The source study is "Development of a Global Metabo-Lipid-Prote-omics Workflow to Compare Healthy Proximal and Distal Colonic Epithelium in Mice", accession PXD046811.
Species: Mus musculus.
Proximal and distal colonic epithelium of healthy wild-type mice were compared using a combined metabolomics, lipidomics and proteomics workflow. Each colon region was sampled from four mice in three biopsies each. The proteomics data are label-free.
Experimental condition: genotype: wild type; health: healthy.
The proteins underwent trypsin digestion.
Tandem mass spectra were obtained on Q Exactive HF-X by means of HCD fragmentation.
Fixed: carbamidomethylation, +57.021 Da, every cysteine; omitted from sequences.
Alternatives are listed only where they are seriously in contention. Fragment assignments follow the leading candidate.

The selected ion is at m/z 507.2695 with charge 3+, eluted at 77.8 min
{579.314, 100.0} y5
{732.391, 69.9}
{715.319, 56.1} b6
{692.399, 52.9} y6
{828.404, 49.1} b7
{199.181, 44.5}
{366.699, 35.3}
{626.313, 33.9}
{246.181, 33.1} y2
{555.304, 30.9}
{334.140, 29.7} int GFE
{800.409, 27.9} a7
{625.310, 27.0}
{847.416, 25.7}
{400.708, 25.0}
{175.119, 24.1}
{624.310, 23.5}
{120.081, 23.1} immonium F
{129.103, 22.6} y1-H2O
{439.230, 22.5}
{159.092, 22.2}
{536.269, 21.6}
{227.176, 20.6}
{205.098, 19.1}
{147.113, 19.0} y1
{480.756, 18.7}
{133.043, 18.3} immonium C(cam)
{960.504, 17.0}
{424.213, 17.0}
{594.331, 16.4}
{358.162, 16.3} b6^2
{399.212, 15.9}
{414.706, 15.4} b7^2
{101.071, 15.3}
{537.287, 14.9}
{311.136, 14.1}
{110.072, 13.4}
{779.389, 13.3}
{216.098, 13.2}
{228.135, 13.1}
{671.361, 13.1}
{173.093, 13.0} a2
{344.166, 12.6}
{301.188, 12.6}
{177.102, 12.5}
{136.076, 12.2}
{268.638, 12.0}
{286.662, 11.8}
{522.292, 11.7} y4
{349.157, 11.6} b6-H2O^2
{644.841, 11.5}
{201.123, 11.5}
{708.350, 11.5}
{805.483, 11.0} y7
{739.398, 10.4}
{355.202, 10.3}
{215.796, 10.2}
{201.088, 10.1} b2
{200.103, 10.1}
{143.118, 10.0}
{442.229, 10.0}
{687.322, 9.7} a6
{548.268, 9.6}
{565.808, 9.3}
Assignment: AERPTCLLGFEVK (confidence 99%)
Formula: C67H110N18O20S | Calculated mass: 1518.7864 Da | Mass error: +0.1 ppm | Matched intensity: 39% | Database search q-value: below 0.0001 | Neutral mass: 1518.787 Da
Likely also present: LLEAQIATGGIIDPVHSHR [z=4] - 175.119 y1, 227.176 b2, 399.212 y3, 536.269 y4, 732.391 y6, 847.416 y7, 960.504 y8